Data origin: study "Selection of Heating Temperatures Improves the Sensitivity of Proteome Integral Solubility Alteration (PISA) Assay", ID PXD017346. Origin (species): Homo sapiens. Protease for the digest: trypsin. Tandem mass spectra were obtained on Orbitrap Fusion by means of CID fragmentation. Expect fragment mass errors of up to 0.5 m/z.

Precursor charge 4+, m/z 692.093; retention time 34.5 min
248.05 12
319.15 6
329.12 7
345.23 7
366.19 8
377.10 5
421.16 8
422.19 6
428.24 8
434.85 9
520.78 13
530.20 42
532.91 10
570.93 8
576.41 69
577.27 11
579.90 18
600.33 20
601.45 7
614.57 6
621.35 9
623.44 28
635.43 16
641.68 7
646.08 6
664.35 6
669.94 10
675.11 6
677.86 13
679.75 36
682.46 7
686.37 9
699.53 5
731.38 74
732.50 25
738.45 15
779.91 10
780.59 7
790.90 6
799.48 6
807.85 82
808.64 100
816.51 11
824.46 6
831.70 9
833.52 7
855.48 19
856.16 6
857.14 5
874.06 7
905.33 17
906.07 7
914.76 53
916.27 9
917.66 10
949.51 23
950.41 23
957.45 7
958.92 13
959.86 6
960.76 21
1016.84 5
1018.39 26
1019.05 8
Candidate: (+229.16)-DPEC(+57.02)LLVATDRDPWHPLSDGSR (99%)
Explained intensity: 34%
Backbone bonds with an ion: 6 of 21
Protein's organism: Homo sapiens
Observed mass: 2764.343 Da
Labelled peaks: 319.15 -> y3 | 345.23 -> b1 | 366.19 -> y7^2 or b4^2 | 434.85 -> y8^2 | 576.41 -> y10^2 | 731.38 -> y7 or b4 | 807.85 -> b12^2 or y21^3 | 816.51 -> b19^3 or a5 | 855.48 -> y15^2 | 905.33 -> y16^2 | 949.51 -> b14^2 | 957.45 -> b6 | 1018.39 -> y18^2 or b15^2